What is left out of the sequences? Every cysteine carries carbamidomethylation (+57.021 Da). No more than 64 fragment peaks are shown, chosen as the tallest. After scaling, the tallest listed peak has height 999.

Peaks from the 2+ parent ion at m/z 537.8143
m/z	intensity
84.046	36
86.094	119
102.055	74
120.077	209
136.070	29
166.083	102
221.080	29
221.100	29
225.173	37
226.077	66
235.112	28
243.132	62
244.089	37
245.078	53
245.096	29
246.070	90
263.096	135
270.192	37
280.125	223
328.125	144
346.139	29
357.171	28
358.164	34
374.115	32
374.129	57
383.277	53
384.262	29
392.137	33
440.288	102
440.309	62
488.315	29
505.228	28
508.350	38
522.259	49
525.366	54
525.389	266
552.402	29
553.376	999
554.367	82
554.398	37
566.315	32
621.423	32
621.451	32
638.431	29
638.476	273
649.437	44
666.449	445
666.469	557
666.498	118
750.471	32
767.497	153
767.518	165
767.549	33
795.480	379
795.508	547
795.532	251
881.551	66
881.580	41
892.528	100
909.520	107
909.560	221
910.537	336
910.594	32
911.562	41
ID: RILGLLENF (confidence 0.99)
Precursor error: -8.6 ppm
Explained intensity: 47%
Bond coverage: 6 of 8
Protein: Beta-catenin-like protein 1 (CTNNBL1, Q8WYA6)
Location: 555-563
Species: Homo sapiens
Precursor neutral mass: 1073.614 Da
Order not fixed by the main ion series: R1-I2, G4-L5
Matched peaks: 166.083 [y1]; 280.125 [y2]; 522.259 [y4]; 270.192 [b2]; 383.277 [b3]; 553.376 [b5]; 666.469 [b6]; 795.508 [b7]; 909.560 [b8]; 505.228 [y4-NH3]; 649.437 [b6-NH3]; 892.528 [b8-NH3]; 525.389 [a5]; 767.518 [a7]; 881.551 [a8]; 86.094 [L/I immonium]; 102.055 [E immonium]

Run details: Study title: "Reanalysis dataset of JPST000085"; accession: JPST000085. The sample was sourced from Homo sapiens. iPSC (585A1) protein digest analysed without prefractionation on a 2-m monolithic silica C18 capillary column, TripleTOF 5600; searched with ProteinPilot, X!Tandem and Comet against UniProt/Swiss-Prot human, 1% FDR. Sample conditions: strain: 585A1 induced pluripotent stem cell line; material: cells. Enzymatic digestion was performed using trypsin. Instrument used: TripleTOF 5600.